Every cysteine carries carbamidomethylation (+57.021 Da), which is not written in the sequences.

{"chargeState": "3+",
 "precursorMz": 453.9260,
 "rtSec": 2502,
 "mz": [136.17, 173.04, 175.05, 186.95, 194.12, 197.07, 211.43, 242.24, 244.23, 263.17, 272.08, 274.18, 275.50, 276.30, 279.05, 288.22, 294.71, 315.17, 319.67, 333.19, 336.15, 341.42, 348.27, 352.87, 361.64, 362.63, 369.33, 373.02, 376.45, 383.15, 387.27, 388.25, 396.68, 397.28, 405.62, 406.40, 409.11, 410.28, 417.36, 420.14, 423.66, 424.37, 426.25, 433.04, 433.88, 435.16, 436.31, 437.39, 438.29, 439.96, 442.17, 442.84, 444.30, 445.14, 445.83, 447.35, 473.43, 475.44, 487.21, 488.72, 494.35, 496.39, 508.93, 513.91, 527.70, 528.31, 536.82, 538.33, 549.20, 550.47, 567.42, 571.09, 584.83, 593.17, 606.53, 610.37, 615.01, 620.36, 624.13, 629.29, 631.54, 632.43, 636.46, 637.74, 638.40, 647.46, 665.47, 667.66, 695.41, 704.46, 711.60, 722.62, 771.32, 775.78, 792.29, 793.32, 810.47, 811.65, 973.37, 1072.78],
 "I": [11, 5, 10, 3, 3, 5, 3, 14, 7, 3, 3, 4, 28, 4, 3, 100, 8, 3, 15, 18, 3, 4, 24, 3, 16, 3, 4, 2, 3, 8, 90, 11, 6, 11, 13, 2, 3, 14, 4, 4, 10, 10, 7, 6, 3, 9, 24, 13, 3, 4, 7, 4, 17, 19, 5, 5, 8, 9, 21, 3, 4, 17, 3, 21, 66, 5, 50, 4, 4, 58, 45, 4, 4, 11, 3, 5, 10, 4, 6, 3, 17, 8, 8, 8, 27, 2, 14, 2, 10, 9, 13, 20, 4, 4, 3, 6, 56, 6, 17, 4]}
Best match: IPATLAAGDYVLR
Conf.: 99%
Alternative assignments: none in contention
Modified residues: none
Theoretical neutral mass: 1358.7558 Da
Precursor mass error: +0.3 ppm
Share of listed intensity explained: 58%
Bonds covered: 8 of 12
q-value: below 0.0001
Precursor neutral mass: 1358.756 Da
Order not fixed by the main ion series: I1-L5
Annotated peaks: 288.22 -> y_2, 387.27 -> y_3, 527.70 -> b_11-H2O^2+, 550.47 -> y_4, 810.47 -> b_9, 536.82 -> b_11^2+, 567.42 -> b_6, 638.40 -> b_7, 348.27 -> b_8^2+, 487.21 -> b_10^2+, 333.19 -> y_5^2+, 496.39 -> b_5, 361.64 -> y_6^2+, 319.67 -> b_7^2+, 665.47 -> y_5, 405.62 -> b_9^2+, 397.28 -> y_7^2+, 388.25 -> y_3 M+1, 136.17 -> imm. Y, 175.05 -> y_1, 695.41 -> b_8, 615.01 -> y_12-H2O^2+, 704.46 -> y_6-H2O, 811.65 -> b_9 M+1, 369.33 -> y_3-H2O

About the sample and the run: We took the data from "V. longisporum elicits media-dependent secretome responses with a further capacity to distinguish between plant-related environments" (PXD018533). Source species: Verticillium longisporum. Sample details: strain: Vl43; material: culture supernatant (exoproteome); medium: simulated xylem medium; time: 4 days in test medium after 4 days pre-culture. The peptides come from proteins digested with trypsin. The instrument was LTQ Orbitrap Velos, and the fragmentation method was CID. Fragment masses are of low resolution, good to about 0.5 m/z.